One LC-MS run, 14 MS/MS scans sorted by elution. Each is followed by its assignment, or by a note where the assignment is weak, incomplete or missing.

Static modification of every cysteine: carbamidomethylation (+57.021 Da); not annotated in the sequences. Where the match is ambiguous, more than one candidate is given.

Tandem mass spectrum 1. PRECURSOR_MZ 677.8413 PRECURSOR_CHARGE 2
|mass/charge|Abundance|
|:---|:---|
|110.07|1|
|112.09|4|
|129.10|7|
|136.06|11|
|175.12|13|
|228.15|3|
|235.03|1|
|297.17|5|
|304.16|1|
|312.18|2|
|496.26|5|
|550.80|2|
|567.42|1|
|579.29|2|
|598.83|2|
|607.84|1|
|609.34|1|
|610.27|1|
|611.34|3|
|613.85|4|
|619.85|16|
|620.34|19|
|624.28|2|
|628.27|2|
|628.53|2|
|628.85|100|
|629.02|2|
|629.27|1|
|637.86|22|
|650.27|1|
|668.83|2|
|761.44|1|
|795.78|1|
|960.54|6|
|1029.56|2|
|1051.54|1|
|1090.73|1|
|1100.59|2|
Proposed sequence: RAS[Phospho]HTLLPSHR
Chance of being right: 0.99
Bonds covered: 6 of 10
Source protein: Apoptotic chromatin condensation inducer in the nucleus (ACIN1, Q9UKV3)
Ion assignments: 110.07 -> H immonium | 112.09 -> R-NH3 immonium | 175.12 -> y(1) | 228.15 -> b(2) | 297.17 -> b(3)-H3PO4 | 312.18 -> y(2) | 496.26 -> y(4) | 550.80 -> y(10)-H3PO4++ | 609.34 -> y(5) | 628.85 -> precursor-H3PO4++ | 668.83 -> precursor-H2O++ | 761.44 -> b(7)-H3PO4 | 960.54 -> y(8) | 1029.56 -> y(9)-H3PO4 | 1100.59 -> y(10)-H3PO4

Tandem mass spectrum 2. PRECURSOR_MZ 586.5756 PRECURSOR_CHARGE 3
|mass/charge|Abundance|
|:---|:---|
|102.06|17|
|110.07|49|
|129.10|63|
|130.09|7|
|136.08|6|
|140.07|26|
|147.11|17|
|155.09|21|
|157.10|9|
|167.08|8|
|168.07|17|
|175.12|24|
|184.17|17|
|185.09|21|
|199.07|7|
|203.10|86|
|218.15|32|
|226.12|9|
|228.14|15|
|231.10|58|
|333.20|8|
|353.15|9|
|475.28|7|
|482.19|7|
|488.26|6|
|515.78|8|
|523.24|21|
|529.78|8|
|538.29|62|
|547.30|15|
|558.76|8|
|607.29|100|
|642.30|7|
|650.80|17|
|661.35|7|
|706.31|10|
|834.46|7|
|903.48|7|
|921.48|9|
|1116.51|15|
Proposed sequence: TEESPAS[Phospho]DEAGEKEAK
Chance of being right: 0.99
Bonds covered: 5 of 15
Source protein: Non-histone chromosomal protein HMG-14 (HMGN1, P05114)
Ion assignments: 102.06 -> E immonium | 129.10 -> y(1)-H2O | 130.09 -> y(1)-NH3 | 147.11 -> y(1) | 157.10 -> int. SP-CO | 167.08 -> int. SP-H2O | 185.09 -> int. SP | 203.10 -> a(2) | 218.15 -> y(2) | 231.10 -> b(2) | 475.28 -> y(4) | 523.24 -> y(10)-H3PO4++ | 558.76 -> y(11)-H3PO4++ | 607.29 -> y(12)-H3PO4++ | 650.80 -> y(13)-H3PO4++ | 661.35 -> y(6) | 1116.51 -> y(11)-H3PO4

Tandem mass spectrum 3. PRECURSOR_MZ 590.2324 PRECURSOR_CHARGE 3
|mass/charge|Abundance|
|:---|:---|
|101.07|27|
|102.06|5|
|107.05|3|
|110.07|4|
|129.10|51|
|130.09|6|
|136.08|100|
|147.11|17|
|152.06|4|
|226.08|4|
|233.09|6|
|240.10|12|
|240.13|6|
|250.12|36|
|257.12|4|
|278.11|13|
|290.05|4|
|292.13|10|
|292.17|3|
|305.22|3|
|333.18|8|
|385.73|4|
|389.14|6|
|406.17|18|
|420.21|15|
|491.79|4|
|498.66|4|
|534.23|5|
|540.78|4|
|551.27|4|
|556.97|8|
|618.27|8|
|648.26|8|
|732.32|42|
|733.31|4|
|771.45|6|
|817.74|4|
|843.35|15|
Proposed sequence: NYQQNYQNS[Phospho]ESGEK
Chance of being right: 0.95
Bonds covered: 6 of 13
Source protein: Y-box-binding protein 1 (YBX1, P67809)
Ion assignments: 101.07 -> Q immonium | 102.06 -> E immonium | 129.10 -> y(1)-H2O | 130.09 -> y(1)-NH3 | 136.08 -> Y immonium | 147.11 -> y(1) | 250.12 -> a(2) | 257.12 -> int. QQ | 278.11 -> b(2) | 333.18 -> y(3) | 389.14 -> b(3)-NH3 | 406.17 -> b(3) | 420.21 -> y(4) | 534.23 -> b(4) | 618.27 -> y(6)-H3PO4 | 732.32 -> y(7)-H3PO4

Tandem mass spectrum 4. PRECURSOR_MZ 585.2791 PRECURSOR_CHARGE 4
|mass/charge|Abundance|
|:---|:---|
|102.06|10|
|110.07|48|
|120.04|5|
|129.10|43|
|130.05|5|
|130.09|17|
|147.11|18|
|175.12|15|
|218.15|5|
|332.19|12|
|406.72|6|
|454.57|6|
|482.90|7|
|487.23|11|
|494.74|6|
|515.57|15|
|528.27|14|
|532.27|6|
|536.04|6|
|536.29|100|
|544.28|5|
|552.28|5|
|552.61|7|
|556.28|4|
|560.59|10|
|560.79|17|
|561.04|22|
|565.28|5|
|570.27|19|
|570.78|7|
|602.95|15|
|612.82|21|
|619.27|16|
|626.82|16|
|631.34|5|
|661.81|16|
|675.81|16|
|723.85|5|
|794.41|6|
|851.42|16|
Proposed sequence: SSRPIRDS[Phospho]SGNLHGYVAEGGAK
Chance of being right: 0.30
Other possibilities: SSRPIRDSS[Phospho]GNLHGYVAEGGAK (prob. 0.30); S[Phospho]SRPIRDSSGNLHGYVAEGGAK (prob. 0.15); SS[Phospho]RPIRDSSGNLHGYVAEGGAK (prob. 0.15)
Source protein: Aldehyde dehydrogenase family 16 member A1 (ALDH16A1, Q8IZ83)
Ion assignments under the best match: 102.06 -> E immonium | 110.07 -> H immonium | 129.10 -> y(1)-H2O | 130.09 -> y(1)-NH3 | 147.11 -> y(1) | 218.15 -> y(2) | 332.19 -> y(4) | 406.72 -> b(7)++ | 494.74 -> y(10)++ | 515.57 -> b(14)+++ | 532.27 -> y(6) | 560.79 -> precursor-H3PO4++++ | 561.04 -> precursor-H3PO4++++ isotope | 602.95 -> b(16)+++ | 619.27 -> b(11)++ | 626.82 -> b(12)-H3PO4++ | 631.34 -> y(7) | 675.81 -> b(12)++ | 794.41 -> y(8) | 851.42 -> y(9)

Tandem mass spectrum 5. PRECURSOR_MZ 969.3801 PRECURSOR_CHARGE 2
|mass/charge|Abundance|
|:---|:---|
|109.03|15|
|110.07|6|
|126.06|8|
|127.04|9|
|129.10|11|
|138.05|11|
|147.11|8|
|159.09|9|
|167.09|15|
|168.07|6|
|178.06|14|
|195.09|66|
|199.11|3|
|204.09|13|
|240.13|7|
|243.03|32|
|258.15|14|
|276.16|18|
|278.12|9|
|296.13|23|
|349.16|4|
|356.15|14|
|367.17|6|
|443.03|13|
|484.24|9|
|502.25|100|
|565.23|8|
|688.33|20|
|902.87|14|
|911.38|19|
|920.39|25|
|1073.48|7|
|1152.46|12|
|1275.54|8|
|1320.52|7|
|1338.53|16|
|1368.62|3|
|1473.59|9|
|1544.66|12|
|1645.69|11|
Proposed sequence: GHTAS[Phospho]ESDEQQWPEEK
Chance of being right: 0.80
Other possibilities: GHTASES[Phospho]DEQQWPEEK (prob. 0.15)
Source protein: Sister chromatid cohesion protein PDS5 homolog B (PDS5B, Q9NTI5)
Ion assignments under the best match: 110.07 -> H immonium | 129.10 -> y(1)-H2O | 147.11 -> y(1) | 159.09 -> W immonium | 167.09 -> a(2) | 195.09 -> b(2) | 258.15 -> y(2)-H2O | 276.16 -> y(2) | 278.12 -> b(3)-H2O | 296.13 -> b(3) | 349.16 -> b(4)-H2O | 356.15 -> int. PEE | 367.17 -> b(4) | 484.24 -> y(4)-H2O | 502.25 -> y(4) | 565.23 -> b(6)-H3PO4 | 688.33 -> y(5) | 920.39 -> precursor-H3PO4++ | 1073.48 -> y(8) | 1152.46 -> b(11)-H3PO4 | 1275.54 -> y(10) | 1338.53 -> b(12)-H3PO4 | 1645.69 -> y(14)-H3PO4

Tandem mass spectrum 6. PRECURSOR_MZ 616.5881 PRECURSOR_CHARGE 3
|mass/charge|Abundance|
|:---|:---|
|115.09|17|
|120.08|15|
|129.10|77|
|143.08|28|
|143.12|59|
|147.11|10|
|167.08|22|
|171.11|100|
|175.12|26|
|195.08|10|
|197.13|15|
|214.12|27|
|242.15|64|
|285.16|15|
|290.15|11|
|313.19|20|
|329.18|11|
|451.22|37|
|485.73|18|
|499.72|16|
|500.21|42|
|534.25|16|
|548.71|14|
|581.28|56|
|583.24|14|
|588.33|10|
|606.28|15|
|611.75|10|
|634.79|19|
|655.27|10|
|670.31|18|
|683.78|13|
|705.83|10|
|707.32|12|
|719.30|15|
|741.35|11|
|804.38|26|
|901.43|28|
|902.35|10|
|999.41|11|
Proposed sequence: VAAAAGSGPS[Phospho]PPGS[Phospho]PGHDR
Chance of being right: 0.99
Bonds covered: 8 of 18
Source protein: Phosphatidylinositol 4-kinase type 2-alpha (PI4K2A, Q9BTU6)
Ion assignments: 115.09 -> int. AA-CO | 143.08 -> int. AA | 143.12 -> a(2) | 171.11 -> b(2) | 175.12 -> y(1) | 214.12 -> int. AAA | 242.15 -> b(3) | 285.16 -> int. AAAA | 290.15 -> y(2) | 313.19 -> b(4) | 451.22 -> y(9)-H3PO4++ | 500.21 -> y(9)++ | 581.28 -> y(5) | 583.24 -> y(11)-H3PO4++ | 611.75 -> y(12)-H3PO4++ | 655.27 -> y(13)-H3PO4++ | 683.78 -> y(14)-H3PO4++ | 707.32 -> y(7)-H3PO4 | 719.30 -> y(15)-H3PO4++ | 804.38 -> y(8)-H3PO4 | 901.43 -> y(9)-H3PO4 | 902.35 -> y(8) | 999.41 -> y(9)

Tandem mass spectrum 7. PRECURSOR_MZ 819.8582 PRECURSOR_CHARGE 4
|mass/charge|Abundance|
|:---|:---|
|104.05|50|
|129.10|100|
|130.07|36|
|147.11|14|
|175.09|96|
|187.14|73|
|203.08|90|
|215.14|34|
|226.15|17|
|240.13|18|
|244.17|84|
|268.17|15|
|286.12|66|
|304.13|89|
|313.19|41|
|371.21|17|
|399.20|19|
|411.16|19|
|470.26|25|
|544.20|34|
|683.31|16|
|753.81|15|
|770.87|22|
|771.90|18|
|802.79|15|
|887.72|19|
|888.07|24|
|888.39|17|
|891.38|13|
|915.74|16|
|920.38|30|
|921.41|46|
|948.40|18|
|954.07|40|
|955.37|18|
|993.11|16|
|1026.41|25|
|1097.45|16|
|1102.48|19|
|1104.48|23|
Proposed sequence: MATLTSGGEKPNKDLESCSDDDNQGSKS[Phospho]PK
Chance of being right: 0.90
Bonds covered: 10 of 29
Source protein: G patch domain-containing protein 4 (GPATCH4, Q5T3I0)
Ion assignments: 104.05 -> M immonium | 129.10 -> y(1)-H2O | 147.11 -> y(1) | 175.09 -> a(2) | 187.14 -> int. TL-CO | 203.08 -> b(2) | 215.14 -> int. TL | 226.15 -> y(2)-H2O | 244.17 -> y(2) | 286.12 -> b(3)-H2O | 304.13 -> b(3) | 313.19 -> y(3)-H3PO4 | 399.20 -> b(4)-H2O | 411.16 -> y(3) | 683.31 -> y(6) | 753.81 -> y(14)-H3PO4++ | 802.79 -> y(14)++ | 891.38 -> y(24)+++ | 920.38 -> y(25)+++ | 954.07 -> y(26)+++

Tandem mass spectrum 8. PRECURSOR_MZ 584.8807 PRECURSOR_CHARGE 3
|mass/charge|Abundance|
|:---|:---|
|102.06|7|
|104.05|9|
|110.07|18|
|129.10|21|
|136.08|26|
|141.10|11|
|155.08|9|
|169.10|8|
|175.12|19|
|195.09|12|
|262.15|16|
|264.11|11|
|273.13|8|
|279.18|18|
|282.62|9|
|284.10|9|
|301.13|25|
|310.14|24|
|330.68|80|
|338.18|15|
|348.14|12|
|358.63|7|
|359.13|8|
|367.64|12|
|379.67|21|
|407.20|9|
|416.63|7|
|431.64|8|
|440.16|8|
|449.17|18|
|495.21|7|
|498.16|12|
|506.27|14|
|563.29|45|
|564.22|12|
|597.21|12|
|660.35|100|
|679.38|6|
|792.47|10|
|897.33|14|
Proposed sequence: YHGHS[Phospho]MSDPGVS[Phospho]YR
Chance of being right: 0.95
Bonds covered: 5 of 13
Ion assignments: 104.05 -> M immonium | 110.07 -> H immonium | 136.08 -> Y immonium | 155.08 -> int. PG | 175.12 -> y(1) | 195.09 -> int. HG | 273.13 -> a(2) | 282.62 -> b(5)-H3PO4++ | 301.13 -> b(2) | 330.68 -> y(6)-H3PO4++ | 338.18 -> y(2) | 348.14 -> b(6)-H3PO4++ | 379.67 -> y(6)++ | 407.20 -> y(3)-H3PO4 | 431.64 -> b(7)-H2O++ | 449.17 -> b(8)-H3PO4++ | 495.21 -> b(4) | 498.16 -> b(8)++ | 506.27 -> y(4)-H3PO4 | 563.29 -> y(5)-H3PO4 | 660.35 -> y(6)-H3PO4 | 897.33 -> b(8)-H3PO4

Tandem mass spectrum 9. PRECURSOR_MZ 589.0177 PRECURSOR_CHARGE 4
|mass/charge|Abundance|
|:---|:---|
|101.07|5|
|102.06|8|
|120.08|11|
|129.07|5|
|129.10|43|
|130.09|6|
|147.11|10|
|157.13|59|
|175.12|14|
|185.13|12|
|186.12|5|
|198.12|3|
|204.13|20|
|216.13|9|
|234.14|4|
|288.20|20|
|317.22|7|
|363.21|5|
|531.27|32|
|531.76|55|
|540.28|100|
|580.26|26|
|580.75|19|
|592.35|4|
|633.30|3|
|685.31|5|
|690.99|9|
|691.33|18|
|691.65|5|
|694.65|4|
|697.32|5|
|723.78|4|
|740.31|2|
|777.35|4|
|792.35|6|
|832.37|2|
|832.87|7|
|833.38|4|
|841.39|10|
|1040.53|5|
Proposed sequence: ALSSSKQS[Phospho]SSSRDDNMFQIGK
Chance of being right: 0.30
Other possibilities: ALSSSKQSS[Phospho]SSRDDNMFQIGK (prob. 0.25); ALSSSKQSSS[Phospho]SRDDNMFQIGK (prob. 0.15); ALSSSKQSSSS[Phospho]RDDNMFQIGK (prob. 0.15)
Source protein: Activated RNA polymerase II transcriptional coactivator p15 (SUB1, P53999)
Ion assignments under the best match: 101.07 -> Q immonium | 120.08 -> F immonium | 129.10 -> y(1)-H2O | 130.09 -> y(1)-NH3 | 147.11 -> y(1) | 157.13 -> a(2) | 185.13 -> b(2) | 186.12 -> y(2)-H2O | 204.13 -> y(2) | 317.22 -> y(3) | 592.35 -> y(5) | 694.65 -> y(18)+++ | 777.35 -> y(14)-H3PO4++ | 832.37 -> b(16)-H3PO4++ | 841.39 -> y(15)-H3PO4++

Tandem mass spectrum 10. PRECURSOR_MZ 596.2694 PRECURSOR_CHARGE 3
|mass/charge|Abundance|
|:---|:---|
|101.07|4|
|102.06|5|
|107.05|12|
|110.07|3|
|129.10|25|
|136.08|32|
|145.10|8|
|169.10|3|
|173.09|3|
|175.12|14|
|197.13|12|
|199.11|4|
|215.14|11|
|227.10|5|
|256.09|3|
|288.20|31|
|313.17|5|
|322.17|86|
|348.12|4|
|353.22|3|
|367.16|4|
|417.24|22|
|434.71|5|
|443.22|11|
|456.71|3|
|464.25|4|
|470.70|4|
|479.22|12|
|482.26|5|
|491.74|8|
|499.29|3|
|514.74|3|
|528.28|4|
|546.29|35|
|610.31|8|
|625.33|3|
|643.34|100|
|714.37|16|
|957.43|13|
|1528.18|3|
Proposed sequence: ELKEQYS[Phospho]DAPEEIR
Chance of being right: 0.75
Other possibilities: ELKEQY[Phospho]SDAPEEIR (prob. 0.10)
Source protein: Neuroguidin (NGDN, Q8NEJ9)
Ion assignments under the best match: 101.07 -> Q immonium | 102.06 -> a(1) | 136.08 -> Y immonium | 169.10 -> int. AP | 175.12 -> y(1) | 199.11 -> int. PE-CO | 215.14 -> a(2) | 227.10 -> int. PE | 288.20 -> y(2) | 313.17 -> y(5)-H2O++ | 322.17 -> y(5)++ | 353.22 -> b(3)-H2O | 417.24 -> y(3) | 482.26 -> b(4)-H2O | 499.29 -> int. LKEQ | 528.28 -> y(4)-H2O | 546.29 -> y(4) | 610.31 -> b(5)-H2O | 625.33 -> y(5)-H2O | 643.34 -> y(5) | 714.37 -> y(6)

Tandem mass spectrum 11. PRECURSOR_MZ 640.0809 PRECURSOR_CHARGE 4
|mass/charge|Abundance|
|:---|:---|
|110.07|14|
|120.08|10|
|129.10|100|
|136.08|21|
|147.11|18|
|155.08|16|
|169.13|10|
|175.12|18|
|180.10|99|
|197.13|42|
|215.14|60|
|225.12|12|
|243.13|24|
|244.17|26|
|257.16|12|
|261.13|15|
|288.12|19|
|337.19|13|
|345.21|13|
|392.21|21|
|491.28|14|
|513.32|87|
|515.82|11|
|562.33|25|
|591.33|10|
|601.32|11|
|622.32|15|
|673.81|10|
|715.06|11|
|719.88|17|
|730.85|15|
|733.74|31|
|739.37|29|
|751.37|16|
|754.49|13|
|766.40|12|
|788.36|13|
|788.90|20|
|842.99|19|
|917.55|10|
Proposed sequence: IM[Oxidation]GPNYT[Phospho]PGKKEDLYLKPIQR
Chance of being right: 0.60
Other possibilities: IM[Oxidation]GPNY[Phospho]TPGKKEDLYLKPIQR (prob. 0.25)
Source protein: Elongation factor 2 (EEF2, P13639)
Ion assignments under the best match: 136.08 -> Y immonium | 175.12 -> y(1) | 197.13 -> b(2)-CH4SO | 257.16 -> y(4)++ | 261.13 -> b(2) | 513.32 -> y(4) | 515.82 -> y(8)++ | 562.33 -> y(14)+++ | 754.49 -> y(6) | 766.40 -> y(19)+++ | 842.99 -> y(14)++ | 917.55 -> y(7)

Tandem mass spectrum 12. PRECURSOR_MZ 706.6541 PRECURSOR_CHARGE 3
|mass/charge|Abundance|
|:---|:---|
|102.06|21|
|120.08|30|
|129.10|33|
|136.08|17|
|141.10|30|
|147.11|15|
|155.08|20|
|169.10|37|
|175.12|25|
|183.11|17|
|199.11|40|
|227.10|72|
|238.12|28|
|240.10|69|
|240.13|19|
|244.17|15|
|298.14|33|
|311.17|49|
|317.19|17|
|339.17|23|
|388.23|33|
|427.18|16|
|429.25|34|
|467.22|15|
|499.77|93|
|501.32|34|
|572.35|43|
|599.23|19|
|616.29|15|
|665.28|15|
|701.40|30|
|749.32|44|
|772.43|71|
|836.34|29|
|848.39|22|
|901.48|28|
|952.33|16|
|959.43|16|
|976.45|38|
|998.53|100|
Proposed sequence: ATT[Phospho]PADGEEPAPEAEALAAAR
Chance of being right: 0.60
Other possibilities: AT[Phospho]TPADGEEPAPEAEALAAAR (prob. 0.35)
Source protein: EKC/KEOPS complex subunit TP53RK (TP53RK, Q96S44)
Ion assignments under the best match: 102.06 -> E immonium | 155.08 -> b(2)-H2O | 175.12 -> y(1) | 298.14 -> int. EPA | 317.19 -> y(3) | 388.23 -> y(4) | 427.18 -> int. EEPA | 499.77 -> y(10)++ | 501.32 -> y(5) | 572.35 -> y(6) | 599.23 -> int. PADGEE | 701.40 -> y(7) | 772.43 -> y(8) | 901.48 -> y(9) | 952.33 -> b(9) | 998.53 -> y(10)

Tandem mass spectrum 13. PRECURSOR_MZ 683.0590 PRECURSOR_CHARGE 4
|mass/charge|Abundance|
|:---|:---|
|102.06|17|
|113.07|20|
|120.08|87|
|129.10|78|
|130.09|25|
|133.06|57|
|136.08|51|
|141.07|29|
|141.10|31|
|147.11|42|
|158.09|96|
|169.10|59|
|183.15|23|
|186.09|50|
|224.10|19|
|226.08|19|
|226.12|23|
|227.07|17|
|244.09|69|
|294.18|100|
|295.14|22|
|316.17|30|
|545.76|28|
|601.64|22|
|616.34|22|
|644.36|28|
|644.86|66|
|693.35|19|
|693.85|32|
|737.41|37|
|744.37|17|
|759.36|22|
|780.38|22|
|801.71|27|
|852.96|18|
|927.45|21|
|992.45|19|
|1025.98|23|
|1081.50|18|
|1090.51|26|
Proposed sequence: NATS[Phospho]PQVQRPSFMDYFDKQDFK
Chance of being right: 0.75
Other possibilities: NAT[Phospho]SPQVQRPSFMDYFDKQDFK (prob. 0.05); NATSPQVQRPS[Phospho]FMDYFDKQDFK (prob. 0.05)
Source protein: Serine/threonine-protein kinase 3 (STK3, Q13188)
Ion assignments under the best match: 120.08 -> F immonium | 129.10 -> y(1)-H2O | 130.09 -> y(1)-NH3 | 136.08 -> Y immonium | 147.11 -> y(1) | 158.09 -> a(2) | 186.09 -> b(2) | 226.12 -> int. PQ | 244.09 -> int. QD | 294.18 -> y(2) | 545.76 -> y(8)++ | 759.36 -> y(18)+++ | 780.38 -> y(6) | 927.45 -> y(7) | 1025.98 -> y(16)++ | 1081.50 -> y(17)-NH3++ | 1090.51 -> y(8)

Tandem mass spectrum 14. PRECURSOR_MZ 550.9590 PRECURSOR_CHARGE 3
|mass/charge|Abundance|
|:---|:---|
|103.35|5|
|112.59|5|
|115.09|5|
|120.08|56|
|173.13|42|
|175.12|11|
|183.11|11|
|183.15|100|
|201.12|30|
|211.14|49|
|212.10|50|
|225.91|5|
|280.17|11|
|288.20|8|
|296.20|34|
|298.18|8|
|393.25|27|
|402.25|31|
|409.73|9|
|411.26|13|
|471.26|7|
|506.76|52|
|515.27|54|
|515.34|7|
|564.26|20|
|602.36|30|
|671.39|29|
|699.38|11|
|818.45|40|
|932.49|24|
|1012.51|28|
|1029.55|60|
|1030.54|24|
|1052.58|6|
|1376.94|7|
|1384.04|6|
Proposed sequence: ISLPLPNFS[Phospho]SLNLR
Chance of being right: 0.98
Bonds covered: 7 of 13
Source protein: Vimentin (VIM, P08670)
Ion assignments: 120.08 -> F immonium | 173.13 -> a(2) | 175.12 -> y(1) | 183.11 -> b(2)-H2O | 183.15 -> int. LP-CO | 201.12 -> b(2) | 211.14 -> int. LP | 212.10 -> int. PN | 280.17 -> int. SLP-H2O | 288.20 -> y(2) | 296.20 -> b(3)-H2O | 298.18 -> int. SLP | 393.25 -> b(4)-H2O | 402.25 -> y(3) | 411.26 -> b(4) | 515.27 -> y(9)-H3PO4++ | 564.26 -> y(9)++ | 602.36 -> y(5) | 671.39 -> y(6)-H3PO4 | 818.45 -> y(7)-H3PO4 | 932.49 -> y(8)-H3PO4 | 1029.55 -> y(9)-H3PO4

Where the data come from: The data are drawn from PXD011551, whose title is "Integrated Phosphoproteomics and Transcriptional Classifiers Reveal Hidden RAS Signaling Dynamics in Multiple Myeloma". The analysed material came from Homo sapiens. Conditions of this sample: health: multiple myeloma; strain: AMO-1; extract: phosphopeptide enrichment (Fe3+-IMAC). The protein sample was treated with trypsin for digestion. Recorded with HCD fragmentation (instrument: Q Exactive Plus).